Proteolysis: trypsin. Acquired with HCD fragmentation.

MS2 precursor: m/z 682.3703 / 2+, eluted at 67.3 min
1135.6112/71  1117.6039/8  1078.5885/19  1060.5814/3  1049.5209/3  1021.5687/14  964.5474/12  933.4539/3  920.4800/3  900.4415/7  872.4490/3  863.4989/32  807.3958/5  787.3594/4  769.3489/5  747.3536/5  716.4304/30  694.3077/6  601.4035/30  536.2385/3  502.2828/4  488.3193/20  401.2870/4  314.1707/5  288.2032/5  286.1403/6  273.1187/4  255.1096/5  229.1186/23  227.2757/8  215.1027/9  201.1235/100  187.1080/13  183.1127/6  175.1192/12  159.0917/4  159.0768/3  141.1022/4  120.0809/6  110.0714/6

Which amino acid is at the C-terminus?
R, arginine.

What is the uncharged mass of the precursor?
Neutral mass = 2 × (m/z − 1.00728) = 1362.726 Da.

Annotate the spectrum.
y1: 175.1192
y2: 288.2032
y3: 401.2870
y4: 488.3193
y5: 601.4035
y6: 716.4304
y7: 863.4989
y8: 964.5474
y9: 1021.5687
y10: 1078.5885
y11: 1135.6112
b2: 229.1186
b3: 286.1403
y9-H2O 2+: 502.2828
y10-H2O: 1060.5814
y11-H2O: 1117.6039
a2: 201.1235
internal-GT: 159.0768
internal-GGGT: 273.1187
imm(F): 120.0809

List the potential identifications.
DLGGGTFDISILR
How sure: probable, 90%

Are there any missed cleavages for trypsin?
Zero.

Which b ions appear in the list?
b2 and b3.

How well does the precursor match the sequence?
The expected m/z is 682.3644, making the error +8.6 ppm.

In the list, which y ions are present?
y1, y2, y3, y4, y5, y6, y7, y8, y9, y10 and y11.